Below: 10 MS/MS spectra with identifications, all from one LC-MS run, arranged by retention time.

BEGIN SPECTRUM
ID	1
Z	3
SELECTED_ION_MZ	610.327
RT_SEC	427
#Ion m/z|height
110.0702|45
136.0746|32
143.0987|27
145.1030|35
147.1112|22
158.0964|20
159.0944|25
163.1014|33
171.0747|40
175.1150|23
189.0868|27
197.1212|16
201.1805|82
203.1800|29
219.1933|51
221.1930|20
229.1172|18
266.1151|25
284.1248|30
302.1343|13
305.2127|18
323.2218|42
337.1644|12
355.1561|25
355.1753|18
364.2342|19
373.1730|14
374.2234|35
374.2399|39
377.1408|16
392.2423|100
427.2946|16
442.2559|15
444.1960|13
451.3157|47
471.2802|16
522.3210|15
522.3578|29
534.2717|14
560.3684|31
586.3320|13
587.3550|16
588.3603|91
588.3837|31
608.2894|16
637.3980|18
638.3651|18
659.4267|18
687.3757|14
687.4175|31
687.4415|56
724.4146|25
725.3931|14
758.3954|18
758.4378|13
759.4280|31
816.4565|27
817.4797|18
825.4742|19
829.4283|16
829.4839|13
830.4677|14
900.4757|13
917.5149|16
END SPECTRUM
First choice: [iTRAQ8plex]-SPVVETSTSDAK[iTRAQ8plex] (0.99)
Modified residues: an iTRAQ 8-plex tag on the N-terminus and an iTRAQ 8-plex tag on K12
Explained intensity: 26%
Cleavages seen: 8 of 11
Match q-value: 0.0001
Explained peaks: 305.21 [intact tag]; 392.24 [b1]; 451.32 [y1]; 471.28 [b2-H2O]; 522.36 [y2]; 560.37 [a3]; 588.36 [b3]; 687.44 [b4]; 724.41 [y4]; 825.47 [y5]; 917.51 [b6]

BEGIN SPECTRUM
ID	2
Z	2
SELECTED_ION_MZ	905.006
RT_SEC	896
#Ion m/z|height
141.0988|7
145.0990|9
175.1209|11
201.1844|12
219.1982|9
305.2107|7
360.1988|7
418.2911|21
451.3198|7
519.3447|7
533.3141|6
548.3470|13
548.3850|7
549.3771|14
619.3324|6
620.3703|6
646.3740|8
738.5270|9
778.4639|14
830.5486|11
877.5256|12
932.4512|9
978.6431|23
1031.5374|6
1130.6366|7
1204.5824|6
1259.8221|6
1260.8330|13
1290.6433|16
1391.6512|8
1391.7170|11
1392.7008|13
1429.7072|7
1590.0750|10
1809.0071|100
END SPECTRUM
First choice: [iTRAQ8plex]-LTTSAVPSSQSLASR (0.90)
Modified residues: an iTRAQ 8-plex tag on the N-terminus
Explained intensity: 50%
Cleavages seen: 6 of 14
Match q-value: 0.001
Explained peaks: 175.12 [y1]; 305.21 [intact tag]; 418.29 [b1]; 519.34 [b2]; 533.31 [y5]; 778.46 [b5]; 877.53 [b6]; 1031.54 [y10]; 1130.64 [b9-H2O]; 1290.64 [y13]; 1391.72 [y14]; 1809.01 [precursor]

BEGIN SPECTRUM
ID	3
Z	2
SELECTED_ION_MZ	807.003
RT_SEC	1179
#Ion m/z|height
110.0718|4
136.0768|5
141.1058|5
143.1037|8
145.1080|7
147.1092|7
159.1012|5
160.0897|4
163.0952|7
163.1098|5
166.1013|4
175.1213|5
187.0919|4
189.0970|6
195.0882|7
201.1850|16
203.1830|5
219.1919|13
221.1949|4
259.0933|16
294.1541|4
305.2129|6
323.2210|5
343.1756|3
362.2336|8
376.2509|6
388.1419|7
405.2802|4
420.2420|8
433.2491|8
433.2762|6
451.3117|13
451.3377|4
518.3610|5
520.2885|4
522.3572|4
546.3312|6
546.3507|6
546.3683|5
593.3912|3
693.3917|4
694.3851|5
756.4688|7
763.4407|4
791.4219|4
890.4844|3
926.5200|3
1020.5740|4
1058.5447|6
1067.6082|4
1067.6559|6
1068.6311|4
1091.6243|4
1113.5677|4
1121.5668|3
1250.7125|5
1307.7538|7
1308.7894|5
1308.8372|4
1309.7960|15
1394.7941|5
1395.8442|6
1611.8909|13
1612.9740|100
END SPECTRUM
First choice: [iTRAQ8plex]-GALPTIYAAK[iTRAQ8plex] (0.90)
Modified residues: an iTRAQ 8-plex tag on the N-terminus and an iTRAQ 8-plex tag on K10
Explained intensity: 16%
Cleavages seen: 7 of 9
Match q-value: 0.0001
Explained peaks: 136.08 [imm(Y)]; 305.21 [intact tag]; 362.23 [b1]; 405.28 [a2]; 433.28 [b2]; 451.31 [y1]; 518.36 [a3]; 522.36 [y2]; 546.35 [b3]; 593.39 [y3]; 756.47 [y4]; 1067.66 [y7]; 1091.62 [b8]

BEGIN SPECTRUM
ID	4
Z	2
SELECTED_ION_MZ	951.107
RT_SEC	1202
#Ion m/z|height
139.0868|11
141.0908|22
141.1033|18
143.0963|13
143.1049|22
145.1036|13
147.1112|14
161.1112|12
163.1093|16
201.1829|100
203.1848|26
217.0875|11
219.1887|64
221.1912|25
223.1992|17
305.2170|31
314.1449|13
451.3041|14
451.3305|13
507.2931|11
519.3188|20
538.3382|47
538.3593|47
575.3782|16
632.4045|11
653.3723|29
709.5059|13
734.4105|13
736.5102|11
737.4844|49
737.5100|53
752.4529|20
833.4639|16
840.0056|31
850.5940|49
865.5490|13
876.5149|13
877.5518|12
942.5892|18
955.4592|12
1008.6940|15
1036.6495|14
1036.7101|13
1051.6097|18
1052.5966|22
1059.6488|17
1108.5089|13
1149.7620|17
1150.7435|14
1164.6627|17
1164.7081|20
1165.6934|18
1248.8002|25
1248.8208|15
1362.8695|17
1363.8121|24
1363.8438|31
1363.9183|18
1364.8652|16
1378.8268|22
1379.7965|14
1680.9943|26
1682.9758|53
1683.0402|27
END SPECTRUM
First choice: [iTRAQ8plex]-K[iTRAQ8plex]IWLVDSK[iTRAQ8plex] (0.95)
Modified residues: an iTRAQ 8-plex tag on the N-terminus, an iTRAQ 8-plex tag on K1 and an iTRAQ 8-plex tag on K8
Explained intensity: 25%
Cleavages seen: 5 of 7
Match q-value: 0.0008
Explained peaks: 538.36 [y2]; 575.38 [b4++]; 653.37 [y3]; 709.51 [a1]; 737.51 [b1]; 752.45 [y4]; 850.59 [b2]; 942.59 [precursor-NH3++]; 1008.69 [a3]; 1051.61 [y6]; 1149.76 [b4]; 1164.71 [y7]; 1248.82 [b5]; 1363.84 [b6]

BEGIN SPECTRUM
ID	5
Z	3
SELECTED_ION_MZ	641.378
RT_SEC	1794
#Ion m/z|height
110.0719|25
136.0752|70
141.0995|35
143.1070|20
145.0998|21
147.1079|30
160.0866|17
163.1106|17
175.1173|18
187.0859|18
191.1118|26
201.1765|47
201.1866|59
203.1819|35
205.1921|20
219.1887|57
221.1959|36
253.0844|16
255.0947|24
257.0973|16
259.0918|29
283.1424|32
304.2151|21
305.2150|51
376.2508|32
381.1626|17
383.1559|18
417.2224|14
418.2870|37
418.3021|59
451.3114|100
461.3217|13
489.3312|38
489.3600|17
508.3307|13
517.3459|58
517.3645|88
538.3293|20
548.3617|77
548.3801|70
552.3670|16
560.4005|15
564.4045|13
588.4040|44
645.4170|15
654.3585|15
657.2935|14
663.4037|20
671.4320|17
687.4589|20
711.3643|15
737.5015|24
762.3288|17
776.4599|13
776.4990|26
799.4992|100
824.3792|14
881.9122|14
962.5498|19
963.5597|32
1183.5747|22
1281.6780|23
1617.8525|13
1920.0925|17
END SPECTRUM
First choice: [iTRAQ8plex]-IVPGQYLAIDPK[iTRAQ8plex] (0.99)
Modified residues: an iTRAQ 8-plex tag on the N-terminus and an iTRAQ 8-plex tag on K12
Explained intensity: 32%
Cleavages seen: 8 of 11
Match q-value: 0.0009
Explained peaks: 136.08 [imm(Y)]; 283.14 [internal PGQ]; 305.22 [intact tag]; 418.30 [b1]; 451.31 [y1]; 517.36 [b2]; 548.38 [y2]; 663.40 [y3]; 671.43 [b4]; 799.50 [b5]; 962.55 [b6]

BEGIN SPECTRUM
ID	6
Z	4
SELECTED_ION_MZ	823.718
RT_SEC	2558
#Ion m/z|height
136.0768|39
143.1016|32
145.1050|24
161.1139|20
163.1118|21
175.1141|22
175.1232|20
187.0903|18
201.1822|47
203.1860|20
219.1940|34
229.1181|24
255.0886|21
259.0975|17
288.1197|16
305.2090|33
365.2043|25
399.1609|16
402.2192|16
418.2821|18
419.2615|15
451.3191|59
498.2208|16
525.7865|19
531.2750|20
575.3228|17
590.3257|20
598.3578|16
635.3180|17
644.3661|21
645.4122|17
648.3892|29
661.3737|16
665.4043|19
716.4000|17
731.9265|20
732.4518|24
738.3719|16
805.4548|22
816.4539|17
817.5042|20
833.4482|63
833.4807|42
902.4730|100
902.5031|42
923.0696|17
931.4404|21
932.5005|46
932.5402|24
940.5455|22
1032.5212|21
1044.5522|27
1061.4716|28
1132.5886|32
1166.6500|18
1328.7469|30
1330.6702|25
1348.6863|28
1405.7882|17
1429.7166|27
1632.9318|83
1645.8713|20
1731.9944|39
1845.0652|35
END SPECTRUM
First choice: [iTRAQ8plex]-LGDGSVVEADTVIVGIGAK[iTRAQ8plex]PAVSPFER (0.90)
Modified residues: an iTRAQ 8-plex tag on the N-terminus and an iTRAQ 8-plex tag on K19
Explained intensity: 27%
Cleavages seen: 10 of 26
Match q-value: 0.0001
Explained peaks: 288.12 [internal ADT]; 635.32 [y5]; 716.40 [b5-H2O]; 731.93 [y11++]; 833.48 [b6]; 902.47 [y8]; 932.54 [b7]; 1330.67 [b11-H2O]; 1348.69 [b11]; 1405.79 [y10]; 1632.93 [y13]; 1731.99 [y14]; 1845.07 [y15]

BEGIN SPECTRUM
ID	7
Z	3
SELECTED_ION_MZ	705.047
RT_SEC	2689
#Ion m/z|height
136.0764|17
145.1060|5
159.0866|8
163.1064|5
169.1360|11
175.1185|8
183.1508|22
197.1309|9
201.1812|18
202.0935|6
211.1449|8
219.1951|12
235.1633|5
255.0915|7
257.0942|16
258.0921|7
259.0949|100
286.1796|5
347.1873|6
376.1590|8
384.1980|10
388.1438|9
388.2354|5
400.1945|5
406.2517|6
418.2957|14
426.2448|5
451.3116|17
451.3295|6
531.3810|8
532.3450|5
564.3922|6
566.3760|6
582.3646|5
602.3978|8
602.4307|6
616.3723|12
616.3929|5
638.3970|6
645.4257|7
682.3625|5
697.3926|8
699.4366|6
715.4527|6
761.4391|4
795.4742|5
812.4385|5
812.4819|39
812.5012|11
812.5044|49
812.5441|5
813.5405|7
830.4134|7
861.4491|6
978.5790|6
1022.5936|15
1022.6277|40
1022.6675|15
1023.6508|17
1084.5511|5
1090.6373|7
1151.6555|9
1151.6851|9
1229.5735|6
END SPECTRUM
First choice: [iTRAQ8plex]-IIAPYDLYYDMK[iTRAQ8plex] (0.90)
Modified residues: an iTRAQ 8-plex tag on the N-terminus and an iTRAQ 8-plex tag on K12
Explained intensity: 10%
Cleavages seen: 6 of 11
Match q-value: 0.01
Explained peaks: 136.08 [imm(Y)]; 418.30 [b1]; 451.31 [y1]; 531.38 [b2]; 582.36 [y2]; 697.39 [y3]; 1090.64 [b7]

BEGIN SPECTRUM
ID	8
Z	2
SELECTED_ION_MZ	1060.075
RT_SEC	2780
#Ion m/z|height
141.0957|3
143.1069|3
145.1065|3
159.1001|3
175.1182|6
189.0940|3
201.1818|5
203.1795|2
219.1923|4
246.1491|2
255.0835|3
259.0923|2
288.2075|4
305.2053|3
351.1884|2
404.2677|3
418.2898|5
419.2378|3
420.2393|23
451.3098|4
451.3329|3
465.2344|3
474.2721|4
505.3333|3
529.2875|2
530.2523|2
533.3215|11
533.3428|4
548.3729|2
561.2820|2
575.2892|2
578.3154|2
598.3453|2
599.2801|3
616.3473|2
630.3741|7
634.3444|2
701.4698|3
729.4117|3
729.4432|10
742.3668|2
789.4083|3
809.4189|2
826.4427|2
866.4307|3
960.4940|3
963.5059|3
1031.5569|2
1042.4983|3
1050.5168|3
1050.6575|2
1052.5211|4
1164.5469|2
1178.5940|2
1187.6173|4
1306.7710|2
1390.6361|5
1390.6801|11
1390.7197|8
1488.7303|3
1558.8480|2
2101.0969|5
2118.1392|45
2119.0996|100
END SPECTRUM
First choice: [iTRAQ8plex]-DLPVPEFGSLQAWEAR (0.90)
Modified residues: an iTRAQ 8-plex tag on the N-terminus
Explained intensity: 47%
Cleavages seen: 7 of 15
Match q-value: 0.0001
Explained peaks: 175.12 [y1]; 420.24 [b1]; 505.33 [a2]; 533.32 [b2]; 561.28 [y4]; 630.37 [b3]; 729.44 [b4]; 742.37 [y6-H2O]; 960.49 [y8]; 1390.68 [y12]; 1558.85 [b12]; 2119.10 [precursor]

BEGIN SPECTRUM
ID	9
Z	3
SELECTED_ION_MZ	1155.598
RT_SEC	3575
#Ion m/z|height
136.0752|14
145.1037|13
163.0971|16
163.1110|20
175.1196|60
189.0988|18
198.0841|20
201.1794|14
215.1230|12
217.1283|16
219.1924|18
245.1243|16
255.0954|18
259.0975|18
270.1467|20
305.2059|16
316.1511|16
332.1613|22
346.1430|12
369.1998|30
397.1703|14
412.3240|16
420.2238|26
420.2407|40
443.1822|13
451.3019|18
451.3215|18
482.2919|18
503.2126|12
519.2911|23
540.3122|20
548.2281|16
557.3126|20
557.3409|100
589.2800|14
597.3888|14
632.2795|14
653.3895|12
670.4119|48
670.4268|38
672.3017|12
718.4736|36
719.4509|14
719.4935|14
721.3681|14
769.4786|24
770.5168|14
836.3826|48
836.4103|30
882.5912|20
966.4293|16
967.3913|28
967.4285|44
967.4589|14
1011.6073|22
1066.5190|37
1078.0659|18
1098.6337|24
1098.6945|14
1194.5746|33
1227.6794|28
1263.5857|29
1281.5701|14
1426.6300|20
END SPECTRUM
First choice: [iTRAQ8plex]-DVSDDMVQSYFSPFSEVESELVLPTALR (0.99)
Modified residues: an iTRAQ 8-plex tag on the N-terminus
Explained intensity: 49%
Cleavages seen: 15 of 27
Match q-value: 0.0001
Explained peaks: 136.08 [imm(Y)]; 175.12 [y1]; 270.15 [internal PTA]; 316.15 [internal SEV]; 332.16 [internal FSP]; 346.14 [internal DMV]; 420.24 [b1]; 540.31 [y5-NH3]; 557.34 [y5]; 653.39 [y6-NH3]; 670.43 [y6]; 721.37 [b4]; 769.48 [y7]; 836.38 [b5]; 882.59 [y8]; 967.43 [b6]; 1011.61 [y9]; 1066.52 [b7]; 1098.63 [y10]; 1194.57 [b8]; 1227.68 [y11]; 1263.59 [b9-H2O]; 1281.57 [b9]; 1426.63 [b10-H2O]

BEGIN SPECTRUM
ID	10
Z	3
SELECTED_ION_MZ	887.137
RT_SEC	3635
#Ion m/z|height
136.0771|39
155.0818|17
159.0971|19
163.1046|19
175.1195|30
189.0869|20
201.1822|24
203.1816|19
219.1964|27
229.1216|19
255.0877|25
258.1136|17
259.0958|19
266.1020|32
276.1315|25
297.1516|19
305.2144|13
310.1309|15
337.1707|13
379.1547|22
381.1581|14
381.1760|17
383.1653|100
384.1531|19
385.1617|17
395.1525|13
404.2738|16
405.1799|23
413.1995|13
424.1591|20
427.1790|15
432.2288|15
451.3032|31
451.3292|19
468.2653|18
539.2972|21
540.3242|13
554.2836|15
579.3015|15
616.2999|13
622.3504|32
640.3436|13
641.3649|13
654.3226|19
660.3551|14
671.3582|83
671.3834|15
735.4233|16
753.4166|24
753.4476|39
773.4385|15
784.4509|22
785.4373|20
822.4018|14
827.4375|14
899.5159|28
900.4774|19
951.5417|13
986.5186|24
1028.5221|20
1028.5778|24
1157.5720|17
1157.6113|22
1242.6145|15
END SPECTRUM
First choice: [iTRAQ8plex]-YATIFQEFLQQSDLPVWNR (0.90)
Modified residues: an iTRAQ 8-plex tag on the N-terminus
Explained intensity: 27%
Cleavages seen: 8 of 18
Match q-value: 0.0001
Explained peaks: 136.08 [imm(Y)]; 175.12 [y1]; 305.21 [intact tag]; 405.18 [internal FQE]; 622.35 [b3-H2O]; 671.36 [y5]; 735.42 [b4-H2O]; 753.45 [b4]; 784.45 [y6]; 986.52 [y8]; 1028.58 [b6]; 1157.61 [b7]; 1242.61 [y10]

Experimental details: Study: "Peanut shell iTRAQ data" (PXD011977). Sample origin: Arachis hypogaea. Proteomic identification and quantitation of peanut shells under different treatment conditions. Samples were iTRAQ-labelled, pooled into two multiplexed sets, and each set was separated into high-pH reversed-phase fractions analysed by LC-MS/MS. The sample: run type: fraction series; material: shell; extract: high-pH reversed-phase peptide fraction; itraq channels: mixed treatment conditions. Protein digestion was performed with trypsin. Note that the instrument was TripleTOF 5600.